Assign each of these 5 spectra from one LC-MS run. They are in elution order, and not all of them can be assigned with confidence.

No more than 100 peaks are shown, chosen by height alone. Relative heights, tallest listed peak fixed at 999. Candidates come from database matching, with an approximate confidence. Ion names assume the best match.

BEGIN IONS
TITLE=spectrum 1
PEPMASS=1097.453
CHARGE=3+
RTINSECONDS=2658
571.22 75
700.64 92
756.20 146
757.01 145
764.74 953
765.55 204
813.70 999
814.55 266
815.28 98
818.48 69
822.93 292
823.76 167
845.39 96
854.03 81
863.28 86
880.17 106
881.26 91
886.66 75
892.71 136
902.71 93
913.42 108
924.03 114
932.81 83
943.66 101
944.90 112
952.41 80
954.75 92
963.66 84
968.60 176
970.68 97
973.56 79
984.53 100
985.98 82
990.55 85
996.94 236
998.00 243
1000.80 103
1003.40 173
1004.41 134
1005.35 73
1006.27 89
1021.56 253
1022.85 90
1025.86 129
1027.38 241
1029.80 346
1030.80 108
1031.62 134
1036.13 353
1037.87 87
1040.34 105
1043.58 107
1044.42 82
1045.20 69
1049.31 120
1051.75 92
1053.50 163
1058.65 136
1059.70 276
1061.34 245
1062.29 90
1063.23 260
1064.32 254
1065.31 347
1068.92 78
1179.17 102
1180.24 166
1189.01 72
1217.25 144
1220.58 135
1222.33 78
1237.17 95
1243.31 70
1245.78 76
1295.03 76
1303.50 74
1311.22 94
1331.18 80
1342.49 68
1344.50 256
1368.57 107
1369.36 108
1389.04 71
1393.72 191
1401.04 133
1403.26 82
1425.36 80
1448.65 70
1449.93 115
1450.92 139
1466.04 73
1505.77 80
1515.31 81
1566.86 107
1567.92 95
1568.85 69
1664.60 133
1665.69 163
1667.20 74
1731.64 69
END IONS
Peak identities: 818.48 -> y7, 813.70 -> y14(2+), 963.66 -> y17(2+) +EAV, 1393.72 -> y24(2+), 1664.60 -> b14, 764.74 -> y14-H3PO4(2+), 1466.04 -> y26-H3PO4(2+), 1237.17 -> b21(2+) or y22-H3PO4(2+), 1665.69 -> b14+i
Candidates:
1) M[Oxidation]DIETNDT[Phospho]FSDEAVPESSKIS[Phospho]QEN[Deamidated]EIGK [50%]
2) M[Oxidation]DIETNDT[Phospho]FSDEAVPESSKIS[Phospho]Q[Deamidated]ENEIGK [10%]
3) M[Oxidation]DIETNDTFS[Phospho]DEAVPESSKIS[Phospho]QENEIGK isolated at M+1 [5%]

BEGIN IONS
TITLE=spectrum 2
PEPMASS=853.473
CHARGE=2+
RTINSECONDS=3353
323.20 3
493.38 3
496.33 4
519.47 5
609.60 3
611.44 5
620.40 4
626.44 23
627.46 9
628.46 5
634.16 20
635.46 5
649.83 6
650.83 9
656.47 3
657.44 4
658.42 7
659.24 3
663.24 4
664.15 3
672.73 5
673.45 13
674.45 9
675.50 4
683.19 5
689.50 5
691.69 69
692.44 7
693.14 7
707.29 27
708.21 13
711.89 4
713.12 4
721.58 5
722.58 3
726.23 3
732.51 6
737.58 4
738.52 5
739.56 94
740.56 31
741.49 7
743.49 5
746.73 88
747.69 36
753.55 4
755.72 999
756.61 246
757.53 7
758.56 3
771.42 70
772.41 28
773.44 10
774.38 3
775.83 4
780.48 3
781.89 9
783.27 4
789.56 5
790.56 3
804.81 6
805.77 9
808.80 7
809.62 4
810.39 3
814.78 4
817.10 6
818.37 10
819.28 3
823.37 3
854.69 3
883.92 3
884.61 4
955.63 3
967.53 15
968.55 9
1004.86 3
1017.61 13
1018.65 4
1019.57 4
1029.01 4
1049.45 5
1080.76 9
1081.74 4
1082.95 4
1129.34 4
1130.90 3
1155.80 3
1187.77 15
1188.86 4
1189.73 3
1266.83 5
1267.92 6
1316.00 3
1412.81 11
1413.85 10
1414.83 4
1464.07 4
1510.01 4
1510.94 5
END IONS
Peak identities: 626.44 -> y5, 739.56 -> y6 +L, 707.29 -> y12(2+), 755.72 -> y13(2+) +P, 746.73 -> y13-H2O(2+), 771.42 -> b14-H2O(2+), 627.46 -> y5+i, 740.56 -> y6+i
Candidates:
1) PVPPQGLYDLPREPK [90%]

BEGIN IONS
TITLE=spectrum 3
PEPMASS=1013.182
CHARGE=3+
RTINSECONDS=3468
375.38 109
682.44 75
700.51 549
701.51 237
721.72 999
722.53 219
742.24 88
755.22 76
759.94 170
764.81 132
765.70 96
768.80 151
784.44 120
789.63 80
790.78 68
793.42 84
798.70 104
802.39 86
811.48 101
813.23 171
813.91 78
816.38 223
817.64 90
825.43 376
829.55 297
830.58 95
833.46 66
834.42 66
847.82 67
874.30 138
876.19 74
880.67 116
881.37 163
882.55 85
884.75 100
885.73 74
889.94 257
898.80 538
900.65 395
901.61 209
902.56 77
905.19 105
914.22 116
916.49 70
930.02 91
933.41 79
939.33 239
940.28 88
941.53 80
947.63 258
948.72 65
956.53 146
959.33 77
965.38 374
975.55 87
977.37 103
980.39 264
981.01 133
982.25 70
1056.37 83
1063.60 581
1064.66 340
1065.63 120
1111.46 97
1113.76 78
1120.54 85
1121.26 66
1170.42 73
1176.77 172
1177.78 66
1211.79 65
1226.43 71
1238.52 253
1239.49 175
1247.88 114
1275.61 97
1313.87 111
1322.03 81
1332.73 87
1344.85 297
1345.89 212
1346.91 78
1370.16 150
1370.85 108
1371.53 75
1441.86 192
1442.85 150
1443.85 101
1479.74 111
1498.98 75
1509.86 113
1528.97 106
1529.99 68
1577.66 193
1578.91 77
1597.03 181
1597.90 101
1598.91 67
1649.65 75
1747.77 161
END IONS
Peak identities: 375.38 -> y3 +SLR, 700.51 -> y6 +PLD, 829.55 -> y7 +E, 900.65 -> y8 +A, 1063.60 -> y9 +Y, 1176.77 -> y10 +L, 1247.88 -> y11 +A, 1344.85 -> y12 +P, 1441.86 -> y13 +P, 721.72 -> y13(2+), 1528.97 -> y14 +S, 1238.52 -> y23(2+), 1322.03 -> y24(2+) +S[Phospho], 1370.16 -> y25(2+) +P, 1509.86 -> b14, 847.82 -> b16(2+) +SP, 682.44 -> y6-H2O, 1498.98 -> b15-H3PO4, 1578.91 -> b15-H2O, 798.70 -> b16-H3PO4(2+), 939.33 -> b19-H3PO4(2+), 1056.37 -> b21-H3PO4(2+), 981.01 -> prec-H3PO4(3+), 701.51 -> y6+i, 830.58 -> y7+i, 901.61 -> y8+i, 1064.66 -> y9+i, 1177.78 -> y10+i, 1345.89 -> y12+i, 1442.85 -> y13+i, 1529.99 -> y14+i
Candidates:
1) GKLPS[Phospho]PPGPQELLDSPPALYAEPLDSLR [95%]

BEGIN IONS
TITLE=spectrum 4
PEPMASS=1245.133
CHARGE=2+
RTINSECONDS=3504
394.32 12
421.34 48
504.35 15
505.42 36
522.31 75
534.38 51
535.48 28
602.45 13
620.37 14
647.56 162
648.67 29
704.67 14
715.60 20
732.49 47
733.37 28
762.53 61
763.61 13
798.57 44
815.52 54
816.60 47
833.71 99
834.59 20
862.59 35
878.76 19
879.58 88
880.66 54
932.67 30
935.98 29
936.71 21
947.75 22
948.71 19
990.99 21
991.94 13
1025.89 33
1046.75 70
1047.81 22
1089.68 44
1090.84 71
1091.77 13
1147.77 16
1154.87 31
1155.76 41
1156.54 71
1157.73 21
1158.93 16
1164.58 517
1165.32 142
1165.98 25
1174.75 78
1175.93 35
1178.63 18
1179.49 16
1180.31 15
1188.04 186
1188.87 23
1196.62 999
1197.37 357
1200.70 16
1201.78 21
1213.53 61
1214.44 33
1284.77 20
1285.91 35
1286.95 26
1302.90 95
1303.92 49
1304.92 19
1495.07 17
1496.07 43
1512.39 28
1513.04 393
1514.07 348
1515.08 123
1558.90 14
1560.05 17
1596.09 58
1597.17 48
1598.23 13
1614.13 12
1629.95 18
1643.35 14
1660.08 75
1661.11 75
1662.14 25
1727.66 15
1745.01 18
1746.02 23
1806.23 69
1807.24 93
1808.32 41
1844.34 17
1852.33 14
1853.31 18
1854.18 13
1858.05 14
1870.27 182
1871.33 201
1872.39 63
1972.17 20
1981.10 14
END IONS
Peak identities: 421.34 -> y3 +FVR, 534.38 -> y4 +L, 647.56 -> y5 +I, 762.53 -> y6 +D, 833.71 -> y7 +A, 932.67 -> y8 +V, 1046.75 -> y9 +N, 1174.75 -> y10 +Q, 1302.90 -> y11 +Q, 1513.04 -> y13 +PI, 1660.08 -> y14 +M[Oxidation], 1870.27 -> y16 +PI, 1285.91 -> y11-NH3, 1496.07 -> y13-NH3, 1090.84 -> y19-H3PO4(2+), 1188.04 -> y20-H2O(2+), 394.32 -> b4-H3PO4, 522.31 -> b5-H3PO4, 602.45 -> b5-H2O, 732.49 -> b7-H3PO4, 879.58 -> b8-H3PO4, 1089.68 -> b10-H3PO4, 1558.90 -> b14-H3PO4, 1629.95 -> b15-H3PO4, 1745.01 -> b16-H3PO4, 1858.05 -> b17-H3PO4, 1196.62 -> prec-H3PO4(2+), 648.67 -> y5+i, 733.37 -> b7-H3PO4+i, 763.61 -> y6+i, 834.59 -> y7+i, 880.66 -> b8-H3PO4+i, 1047.81 -> y9+i, 1175.93 -> y10+i, 1286.95 -> y11-NH3+i, 1303.92 -> y11+i, 1514.07 -> y13+i, 1560.05 -> b14-H3PO4+i, 1661.11 -> y14+i, 1746.02 -> b16-H3PO4+i, 1871.33 -> y16+i
Candidates:
1) PNLS[Phospho]QPIM[Oxidation]PIQQNVADILFVR [99%]

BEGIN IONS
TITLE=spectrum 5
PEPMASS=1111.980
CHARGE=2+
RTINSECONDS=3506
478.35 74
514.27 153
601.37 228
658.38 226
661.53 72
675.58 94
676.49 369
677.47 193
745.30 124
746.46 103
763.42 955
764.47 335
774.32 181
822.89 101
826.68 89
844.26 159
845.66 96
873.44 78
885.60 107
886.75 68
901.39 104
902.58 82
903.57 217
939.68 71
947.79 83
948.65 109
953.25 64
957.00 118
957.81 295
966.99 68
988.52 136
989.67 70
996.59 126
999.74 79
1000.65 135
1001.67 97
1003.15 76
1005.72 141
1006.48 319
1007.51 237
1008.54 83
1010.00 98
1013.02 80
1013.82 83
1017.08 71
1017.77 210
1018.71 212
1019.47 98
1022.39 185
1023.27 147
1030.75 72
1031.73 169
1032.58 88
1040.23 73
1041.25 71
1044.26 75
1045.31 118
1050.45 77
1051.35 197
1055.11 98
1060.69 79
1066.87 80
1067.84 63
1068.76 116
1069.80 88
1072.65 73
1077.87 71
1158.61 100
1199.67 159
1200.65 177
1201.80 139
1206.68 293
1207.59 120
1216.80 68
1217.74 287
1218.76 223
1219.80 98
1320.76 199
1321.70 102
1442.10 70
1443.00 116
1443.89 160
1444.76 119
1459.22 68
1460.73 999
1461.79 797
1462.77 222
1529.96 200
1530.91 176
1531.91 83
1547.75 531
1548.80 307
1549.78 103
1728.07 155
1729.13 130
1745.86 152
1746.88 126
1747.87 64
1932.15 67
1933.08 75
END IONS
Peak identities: 478.35 -> y4, 676.49 -> y6 +PT, 763.42 -> y7 +S, 1006.48 -> y8 +Y[Phospho], 1206.68 -> y10 +SL, 1320.76 -> y11 +N, 514.27 -> b5, 661.53 -> b6 +M[Oxidation], 903.57 -> b8 +LE, 1217.74 -> b11 +NSL, 1460.73 -> b12 +Y[Phospho], 1547.75 -> b13 +S, 1745.86 -> b15 +PT, 1932.15 -> b16 +W, 658.38 -> y6-H2O, 885.60 -> b8-H2O, 999.74 -> b9-H2O, 1000.65 -> b9-NH3, 1199.67 -> b11-H2O, 1200.65 -> b11-NH3, 677.47 -> y6+i, 764.47 -> y7+i, 886.75 -> b8-H2O+i, 1001.67 -> b9-NH3+i, 1007.51 -> y8+i, 1201.80 -> b11-NH3+i, 1207.59 -> y10+i, 1218.76 -> b11+i, 1321.70 -> y11+i, 1461.79 -> b12+i, 1548.80 -> b13+i, 1746.88 -> b15+i, 1933.08 -> b16+i
Candidates:
1) LSALEM[Oxidation]LENSLY[Phospho]SPTWEGS [99%]

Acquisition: This one is from Homo sapiens. Recorded for this sample: strain: HEK293 SHP2 knockout; material: cells; genotype: wild-type SHP2; treatment: EGF. Proteins were subjected to digestion with trypsin. Acquired on LTQ Orbitrap Velos with CID. Expect fragment mass errors of up to 0.5 m/z.